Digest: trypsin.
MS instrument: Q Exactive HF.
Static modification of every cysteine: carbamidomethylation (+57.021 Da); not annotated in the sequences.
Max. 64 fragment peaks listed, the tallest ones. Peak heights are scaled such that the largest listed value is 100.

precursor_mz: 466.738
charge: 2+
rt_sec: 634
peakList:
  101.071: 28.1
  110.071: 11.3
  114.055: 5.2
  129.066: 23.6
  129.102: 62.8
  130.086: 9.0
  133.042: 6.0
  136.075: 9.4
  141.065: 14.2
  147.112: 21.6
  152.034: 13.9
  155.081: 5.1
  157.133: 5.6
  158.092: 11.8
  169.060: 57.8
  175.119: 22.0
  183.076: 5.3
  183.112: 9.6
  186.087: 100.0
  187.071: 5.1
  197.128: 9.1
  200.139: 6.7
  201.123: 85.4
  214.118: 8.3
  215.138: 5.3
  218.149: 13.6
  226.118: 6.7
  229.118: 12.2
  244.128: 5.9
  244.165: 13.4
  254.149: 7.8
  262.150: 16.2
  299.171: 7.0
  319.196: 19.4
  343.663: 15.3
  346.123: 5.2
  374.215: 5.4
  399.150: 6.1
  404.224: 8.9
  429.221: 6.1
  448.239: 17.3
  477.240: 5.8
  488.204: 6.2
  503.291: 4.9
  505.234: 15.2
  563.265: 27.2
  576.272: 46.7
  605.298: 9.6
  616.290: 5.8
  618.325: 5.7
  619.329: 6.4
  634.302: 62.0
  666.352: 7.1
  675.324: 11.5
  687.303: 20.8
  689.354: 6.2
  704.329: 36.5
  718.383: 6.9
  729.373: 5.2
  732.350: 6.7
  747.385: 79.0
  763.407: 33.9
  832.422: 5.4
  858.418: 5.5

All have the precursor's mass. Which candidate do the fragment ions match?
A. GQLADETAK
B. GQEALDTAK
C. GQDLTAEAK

Answer: A

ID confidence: secure
Ion assignments: y1 (147.112), y2 (218.149), y3 (319.196), y4 (448.239), y5 (563.265), y6 (634.302), y7 (747.385), b2 (186.087), b3 (299.171), y1-H2O (129.102), y1-NH3 (130.086), y2-H2O (200.139), y2-NH3 (201.123), y6-H2O (616.290), y7-H2O (729.373), y8-NH3 (858.418), y8-H2O++ (429.221), b2-NH3 (169.060), a2 (158.092), int(AD) (187.071), int(DET) (346.123), immonium Q (101.071)